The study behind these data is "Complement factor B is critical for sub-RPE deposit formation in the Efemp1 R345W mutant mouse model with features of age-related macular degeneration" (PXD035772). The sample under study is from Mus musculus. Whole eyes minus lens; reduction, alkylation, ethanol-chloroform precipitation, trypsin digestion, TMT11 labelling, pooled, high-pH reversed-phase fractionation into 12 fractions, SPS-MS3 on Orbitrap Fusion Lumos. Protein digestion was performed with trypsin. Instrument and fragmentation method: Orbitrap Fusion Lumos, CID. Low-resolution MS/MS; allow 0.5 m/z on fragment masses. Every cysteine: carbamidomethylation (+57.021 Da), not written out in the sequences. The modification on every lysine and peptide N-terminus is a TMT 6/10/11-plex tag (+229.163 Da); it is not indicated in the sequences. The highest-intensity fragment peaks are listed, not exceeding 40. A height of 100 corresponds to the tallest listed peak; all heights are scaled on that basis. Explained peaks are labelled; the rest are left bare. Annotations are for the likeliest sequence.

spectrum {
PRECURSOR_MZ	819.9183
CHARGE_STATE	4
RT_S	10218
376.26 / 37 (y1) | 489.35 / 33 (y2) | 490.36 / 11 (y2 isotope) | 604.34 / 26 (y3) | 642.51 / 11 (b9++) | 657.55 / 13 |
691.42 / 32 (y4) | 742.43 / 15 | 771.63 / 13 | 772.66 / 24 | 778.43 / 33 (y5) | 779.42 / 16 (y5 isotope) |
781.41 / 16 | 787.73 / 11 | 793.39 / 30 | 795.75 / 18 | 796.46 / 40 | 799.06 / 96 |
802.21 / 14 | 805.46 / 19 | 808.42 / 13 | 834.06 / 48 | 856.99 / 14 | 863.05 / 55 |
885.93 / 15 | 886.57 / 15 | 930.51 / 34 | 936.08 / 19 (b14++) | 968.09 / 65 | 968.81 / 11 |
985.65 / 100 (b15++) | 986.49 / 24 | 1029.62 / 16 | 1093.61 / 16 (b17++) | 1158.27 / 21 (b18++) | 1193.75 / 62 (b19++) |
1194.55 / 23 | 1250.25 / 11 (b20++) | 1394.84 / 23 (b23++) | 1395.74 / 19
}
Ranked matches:
1. SPQRPFPMIDENNDVSEEALSSDIK	firm, 99%
Modifications: only the fixed ones
Calculated mass: 3275.6386 Da
Precursor error: +1.7 ppm
Observed mass: 3275.644 Da
Order not fixed by the main ion series: S1-I9, D10-D14, S16-E17